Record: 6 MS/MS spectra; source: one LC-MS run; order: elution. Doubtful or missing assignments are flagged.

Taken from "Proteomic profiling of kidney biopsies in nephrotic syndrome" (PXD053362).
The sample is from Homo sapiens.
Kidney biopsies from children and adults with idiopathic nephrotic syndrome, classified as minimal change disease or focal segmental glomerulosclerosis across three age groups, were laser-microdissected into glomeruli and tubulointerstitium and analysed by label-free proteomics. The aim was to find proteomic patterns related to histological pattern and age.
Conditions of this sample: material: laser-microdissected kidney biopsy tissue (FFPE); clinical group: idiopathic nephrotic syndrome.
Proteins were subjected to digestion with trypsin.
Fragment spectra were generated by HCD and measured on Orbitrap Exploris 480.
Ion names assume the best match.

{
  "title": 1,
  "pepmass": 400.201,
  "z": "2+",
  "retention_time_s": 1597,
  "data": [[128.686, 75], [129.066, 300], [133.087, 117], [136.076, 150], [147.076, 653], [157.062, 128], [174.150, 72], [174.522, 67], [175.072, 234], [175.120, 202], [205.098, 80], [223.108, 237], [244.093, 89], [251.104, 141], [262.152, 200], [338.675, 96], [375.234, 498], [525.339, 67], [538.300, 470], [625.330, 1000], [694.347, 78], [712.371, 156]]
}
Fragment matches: 175.120: y1 +R; 262.152: y2 +S; 375.234: y3 +L; 538.300: y4 +Y; 625.330: y5 +S; 712.371: y6 +S; 175.072: b2 +SS; 694.347: y6-H2O; 157.062: b2-H2O; 244.093: b3-H2O; 147.076: a2; 223.108: internal-SY-CO; 251.104: internal-SY; 136.076: imm Y
Possible sequences:
  SSSYLSR, high
Monoisotopic mass: 798.3872 Da; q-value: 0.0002; From protein: Keratin, type I cytoskeletal 9 (KRT9, P35527)

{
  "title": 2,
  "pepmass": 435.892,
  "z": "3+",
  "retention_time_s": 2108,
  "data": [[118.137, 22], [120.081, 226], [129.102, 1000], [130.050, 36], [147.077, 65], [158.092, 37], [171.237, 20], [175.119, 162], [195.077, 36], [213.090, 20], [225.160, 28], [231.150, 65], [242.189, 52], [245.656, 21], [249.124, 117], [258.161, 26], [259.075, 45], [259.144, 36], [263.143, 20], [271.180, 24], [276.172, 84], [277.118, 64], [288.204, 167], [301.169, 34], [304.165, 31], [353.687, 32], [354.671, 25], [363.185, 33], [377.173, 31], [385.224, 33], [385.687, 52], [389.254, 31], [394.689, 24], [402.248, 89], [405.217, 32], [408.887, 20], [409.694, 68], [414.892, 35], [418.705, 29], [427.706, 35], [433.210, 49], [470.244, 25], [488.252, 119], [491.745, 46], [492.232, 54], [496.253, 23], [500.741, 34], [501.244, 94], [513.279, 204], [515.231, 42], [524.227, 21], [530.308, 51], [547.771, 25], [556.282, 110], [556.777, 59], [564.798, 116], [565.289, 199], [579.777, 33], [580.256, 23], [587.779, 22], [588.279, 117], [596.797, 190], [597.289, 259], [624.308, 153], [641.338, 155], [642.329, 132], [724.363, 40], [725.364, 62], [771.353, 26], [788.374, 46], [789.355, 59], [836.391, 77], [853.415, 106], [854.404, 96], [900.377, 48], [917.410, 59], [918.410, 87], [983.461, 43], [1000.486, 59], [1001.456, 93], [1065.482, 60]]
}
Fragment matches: 175.119: y1 +R; 288.204: y2 +L; 402.248: y3 +N; 530.308: y4 +Q; 641.338: y5 +E[Dehydrated]; 788.374: y6 +M[Oxidation]; 394.689: y6++; 917.410: y7 +E; 596.797: y9++ +KF; 242.189: b2 +IK; 389.254: b3 +F; 158.092: y1-NH3; 271.180: y2-NH3; 385.224: y3-NH3; 513.279: y4-NH3; 624.308: y5-NH3; 771.353: y6-NH3; 385.687: y6-H2O++; 853.415: y7-CH4SO; 900.377: y7-NH3; 1000.486: y8-CH4SO; 524.227: y8-NH3++; 564.798: y9-CH4SO++; 587.779: y9-H2O++; 588.279: y9-NH3++; 225.160: b2-NH3; 1001.456: b8-NH3; 500.741: b8-H2O++; 405.217: internal-KFE; 120.081: imm F
Possible sequences:
  IKFEM[Oxidation]E[Dehydrated]QNLR, fairly high
Monoisotopic mass: 1304.6547 Da; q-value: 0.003; From protein: Keratin, type I cytoskeletal 9 (KRT9, P35527)

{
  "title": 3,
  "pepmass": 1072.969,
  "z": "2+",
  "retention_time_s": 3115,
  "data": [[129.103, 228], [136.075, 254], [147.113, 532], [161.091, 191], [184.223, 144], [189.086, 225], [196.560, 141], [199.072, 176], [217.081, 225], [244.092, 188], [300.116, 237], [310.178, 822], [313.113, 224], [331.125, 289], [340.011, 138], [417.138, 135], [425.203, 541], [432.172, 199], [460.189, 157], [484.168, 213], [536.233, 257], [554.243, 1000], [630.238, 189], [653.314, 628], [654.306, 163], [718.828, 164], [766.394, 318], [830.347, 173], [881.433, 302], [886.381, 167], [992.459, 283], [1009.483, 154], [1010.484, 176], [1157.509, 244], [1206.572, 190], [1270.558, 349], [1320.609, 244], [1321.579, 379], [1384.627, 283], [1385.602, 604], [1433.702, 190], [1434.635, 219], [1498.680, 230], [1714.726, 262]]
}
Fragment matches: 147.113: y1 +K; 310.178: y2 +Y; 425.203: y3 +D; 554.243: y4 +E; 653.314: y5 +V; 766.394: y6 +L; 881.433: y7 +D; 1009.483: y8 +Q; 1270.558: y10 +NM[Oxidation]; 1384.627: y11 +N; 189.086: b2 +TS; 432.172: b4 +Q[Deamidated]N; 129.103: y1-H2O; 536.233: y4-H2O; 992.459: y8-NH3; 1320.609: y11-CH4SO; 300.116: b3-H2O; 630.238: b6-H2O; 161.091: a2; 199.072: internal-SQ[Deamidated]-H2O; 217.081: internal-SQ[Deamidated]; 244.092: internal-Q[Deamidated]N; 313.113: internal-SQ[Deamidated]N-H2O; 331.125: internal-SQ[Deamidated]N; 136.075: imm Y; 1010.484: y8 isotope
Possible sequences:
  TSQ[Deamidated]NSELNNM[Oxidation]QDLVEDYK, low
  TSQNSELN[Deamidated]NM[Oxidation]QDLVEDYK, very low
  TSQN[Deamidated]SELNNM[Oxidation]QDLVEDYK, very low
Too few site-determining ions to place the modification firmly.
From protein: Keratin, type II cytoskeletal 2 epidermal (KRT2, P35908)

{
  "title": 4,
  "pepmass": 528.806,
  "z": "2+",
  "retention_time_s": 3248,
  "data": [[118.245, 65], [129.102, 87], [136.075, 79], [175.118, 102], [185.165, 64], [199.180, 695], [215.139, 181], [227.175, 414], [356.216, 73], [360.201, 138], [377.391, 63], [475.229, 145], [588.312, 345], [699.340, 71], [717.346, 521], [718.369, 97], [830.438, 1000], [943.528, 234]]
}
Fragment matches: 175.118: y1 +R; 588.312: y5; 830.438: y7 +Q[Deamidated]I; 943.528: y8 +L; 227.175: b2 +LL; 356.216: b3 +Q[Deamidated]; 199.180: a2
Possible sequences:
  LLQ[Deamidated]IGNELR, fairly high
Monoisotopic mass: 1055.5975 Da; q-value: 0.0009; From protein: CREB3 regulatory factor (CREBRF, Q8IUR6)

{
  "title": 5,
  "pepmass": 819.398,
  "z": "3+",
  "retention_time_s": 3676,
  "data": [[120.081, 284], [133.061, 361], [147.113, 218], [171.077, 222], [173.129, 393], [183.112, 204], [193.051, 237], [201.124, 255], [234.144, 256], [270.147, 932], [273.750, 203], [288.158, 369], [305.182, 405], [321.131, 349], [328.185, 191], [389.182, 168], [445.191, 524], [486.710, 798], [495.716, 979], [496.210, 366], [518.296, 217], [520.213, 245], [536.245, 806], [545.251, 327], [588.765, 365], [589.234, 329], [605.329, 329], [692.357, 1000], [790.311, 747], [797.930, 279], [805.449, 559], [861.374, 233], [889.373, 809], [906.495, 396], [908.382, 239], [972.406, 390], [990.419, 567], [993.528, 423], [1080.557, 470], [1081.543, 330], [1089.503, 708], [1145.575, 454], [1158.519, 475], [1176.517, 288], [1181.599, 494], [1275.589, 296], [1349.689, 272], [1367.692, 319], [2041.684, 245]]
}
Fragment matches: 147.113: y1 +K; 234.144: y2 +S; 305.182: y3 +A; 518.296: y5 +NV; 605.329: y6 +S; 692.357: y7 +S; 805.449: y8 +I; 906.495: y9 +T; 993.528: y10 +S; 1080.557: y11 +S; 1181.599: y12 +T; 1367.692: y14 +SV; 520.213: b5; 589.234: b6 +S[Dehydrated]; 790.311: b8 +SN; 889.373: b9 +V; 990.419: b10 +T; 1089.503: b11 +V; 1176.517: b12 +S; 1275.589: b13 +V; 288.158: y3-NH3; 1349.689: y14-H2O; 171.077: b2-CH4SO; 972.406: b10-H2O; 1158.519: b12-H2O; 173.129: internal-VT-CO; 183.112: internal-LS[Dehydrated]; 201.124: internal-VT; 270.147: internal-LS[Dehydrated]S
Possible sequences:
  M[Oxidation]SGDLS[Dehydrated]SNVTVSVTSSTISSNVASK, low
  M[Oxidation]SGDLSS[Dehydrated]NVTVSVTSSTISSNVASK, very low
  M[Oxidation]SGD[Dehydrated]LSSNVTVSVTSSTISSNVASK, very low
Too few site-determining ions to place the modification firmly.
From protein: Keratin, type II cytoskeletal 2 epidermal (KRT2, P35908)

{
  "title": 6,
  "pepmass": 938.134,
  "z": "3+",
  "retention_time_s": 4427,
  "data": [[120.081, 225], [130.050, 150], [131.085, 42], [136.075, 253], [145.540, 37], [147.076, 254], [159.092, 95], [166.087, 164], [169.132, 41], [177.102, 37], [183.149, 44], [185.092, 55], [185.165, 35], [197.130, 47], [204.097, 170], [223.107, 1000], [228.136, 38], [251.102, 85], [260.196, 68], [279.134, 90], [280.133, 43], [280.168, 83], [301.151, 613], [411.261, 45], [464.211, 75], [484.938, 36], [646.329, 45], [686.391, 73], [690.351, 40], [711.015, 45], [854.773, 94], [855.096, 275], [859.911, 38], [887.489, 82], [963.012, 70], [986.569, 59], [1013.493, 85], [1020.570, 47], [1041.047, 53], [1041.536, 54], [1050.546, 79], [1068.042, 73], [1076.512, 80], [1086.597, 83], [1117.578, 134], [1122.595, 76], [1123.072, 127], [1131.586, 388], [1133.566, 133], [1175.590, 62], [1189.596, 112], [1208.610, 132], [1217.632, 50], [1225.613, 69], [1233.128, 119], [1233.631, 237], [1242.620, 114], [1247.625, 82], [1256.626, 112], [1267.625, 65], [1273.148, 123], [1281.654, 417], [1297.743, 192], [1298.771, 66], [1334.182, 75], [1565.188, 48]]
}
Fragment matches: 260.196: y2 +LK; 1133.566: y9; 1247.625: y10 +N; 1050.546: y17++; 1225.613: y20++ +GHR; 1076.512: b18++; 1041.536: y17-H2O++; 120.081: imm F; 136.075: imm Y; 159.092: imm W
Possible sequences:
  ETMGHRYVEVFKSNNVEMDWVLK picked at isotope +1, very low
  NGFLLDGFPRTVRQAEM[Oxidation]LDDLMEK picked at isotope +1, very low
Different peptides fit this precursor.